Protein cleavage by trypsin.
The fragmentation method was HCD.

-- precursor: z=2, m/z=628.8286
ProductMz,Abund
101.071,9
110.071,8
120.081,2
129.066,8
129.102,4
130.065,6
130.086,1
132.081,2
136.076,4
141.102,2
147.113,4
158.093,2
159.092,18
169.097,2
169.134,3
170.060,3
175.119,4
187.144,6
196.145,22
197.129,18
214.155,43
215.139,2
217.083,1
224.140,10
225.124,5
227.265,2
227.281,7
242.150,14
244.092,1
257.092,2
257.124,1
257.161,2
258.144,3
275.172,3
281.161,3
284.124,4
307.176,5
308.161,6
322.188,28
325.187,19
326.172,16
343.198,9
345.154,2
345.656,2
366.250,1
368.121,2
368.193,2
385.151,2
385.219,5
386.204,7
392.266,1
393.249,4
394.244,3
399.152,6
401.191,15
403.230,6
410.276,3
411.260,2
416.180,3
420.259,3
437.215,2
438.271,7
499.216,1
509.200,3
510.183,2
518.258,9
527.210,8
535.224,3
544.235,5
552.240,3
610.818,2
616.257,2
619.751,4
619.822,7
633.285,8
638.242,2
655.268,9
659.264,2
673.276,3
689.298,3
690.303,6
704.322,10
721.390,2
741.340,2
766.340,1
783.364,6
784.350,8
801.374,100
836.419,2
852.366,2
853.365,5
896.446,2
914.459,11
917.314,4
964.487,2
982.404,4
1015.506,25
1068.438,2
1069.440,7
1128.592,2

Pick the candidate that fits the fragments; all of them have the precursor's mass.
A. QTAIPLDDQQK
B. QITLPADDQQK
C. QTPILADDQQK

Candidate B: QITLPADDQQK. b and y ions matched: 6 for A, 13 for B and 7 for C.

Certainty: 99%
Annotated peaks: 101.071: a_1; 129.102: y_1-H2O; 130.086: y_1-NH3; 141.102: internal PA-CO; 147.113: y_1; 169.097: internal PA; 187.144: internal IT-CO; 197.129: internal IT-H2O; 214.155: a_2; 215.139: internal IT; 224.140: b_2-H2O; 225.124: b_2-NH3; 242.150: b_2; 244.092: internal DQ; 257.124: internal QQ; 257.161: y_2-H2O; 258.144: y_2-NH3; 275.172: y_2; 284.124: internal PAD; 325.187: b_3-H2O; 326.172: b_3-NH3; 343.198: b_3; 385.219: y_3-H2O; 386.204: y_3-NH3; 399.152: internal PADD; 401.191: y_7^2; 403.230: y_3; 438.271: b_4-H2O; 518.258: y_4; 527.210: internal PADDQ; 616.257: y_5-NH3; 619.822: precursor-H2O^2; 633.285: y_5; 655.268: internal PADDQQ; 704.322: y_6; 721.390: b_7-H2O; 783.364: y_7-H2O; 784.350: y_7-NH3; 801.374: y_7; 836.419: b_8-H2O; 896.446: y_8-H2O; 914.459: y_8; 1015.506: y_9; 1128.592: y_10